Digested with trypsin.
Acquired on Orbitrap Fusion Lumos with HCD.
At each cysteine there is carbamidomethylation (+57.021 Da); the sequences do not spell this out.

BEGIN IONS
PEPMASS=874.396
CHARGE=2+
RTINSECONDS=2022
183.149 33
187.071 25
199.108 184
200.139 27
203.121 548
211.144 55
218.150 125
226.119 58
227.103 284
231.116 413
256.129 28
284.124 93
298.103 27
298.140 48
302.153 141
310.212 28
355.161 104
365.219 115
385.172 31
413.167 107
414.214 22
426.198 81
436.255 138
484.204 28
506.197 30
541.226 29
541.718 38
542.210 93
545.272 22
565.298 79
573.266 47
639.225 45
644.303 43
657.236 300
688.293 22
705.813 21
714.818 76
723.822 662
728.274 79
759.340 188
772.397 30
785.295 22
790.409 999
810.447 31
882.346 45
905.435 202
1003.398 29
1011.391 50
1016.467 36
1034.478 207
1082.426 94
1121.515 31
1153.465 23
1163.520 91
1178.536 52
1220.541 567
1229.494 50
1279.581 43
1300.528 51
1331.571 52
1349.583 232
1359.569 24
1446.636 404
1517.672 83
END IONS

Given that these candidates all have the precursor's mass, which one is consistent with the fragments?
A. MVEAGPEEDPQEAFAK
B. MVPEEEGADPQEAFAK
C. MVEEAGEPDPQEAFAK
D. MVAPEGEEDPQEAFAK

Candidate D: MVAPEGEEDPQEAFAK. Matched b and y ions stand at 11 for A, 9 for B, 9 for C and 16 for D.

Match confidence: firm, 99%
Matched peaks: {"y(2)": 218.150, "y(3)": 365.219, "y(4)": 436.255, "y(5)": 565.298, "y(7)": 790.409, "y(8)": 905.435, "y(9)": 1034.478, "y(10)": 1163.520, "y(11)": 1220.541, "y(12)": 1349.583, "y(13)": 1446.636, "y(13)++": 723.822, "y(14)": 1517.672, "y(14)++": 759.340, "b(2)": 231.116, "b(3)": 302.153, "y(2)-H2O": 200.139, "y(7)-H2O": 772.397, "y(9)-H2O": 1016.467, "y(12)-H2O": 1331.571, "y(13)-H2O++": 714.818, "a(2)": 203.121, "int. EG": 187.071, "int. PE-CO": 199.108, "int. PQ": 226.119, "int. PE": 227.103, "int. PEG": 284.124, "int. APE": 298.140, "int. PQE": 355.161, "int. PEGE": 413.167, "int. PQEA": 426.198, "int. PEGEE": 542.210, "int. PQEAF": 573.266, "int. PQEAFA": 644.303, "int. PEGEED": 657.236}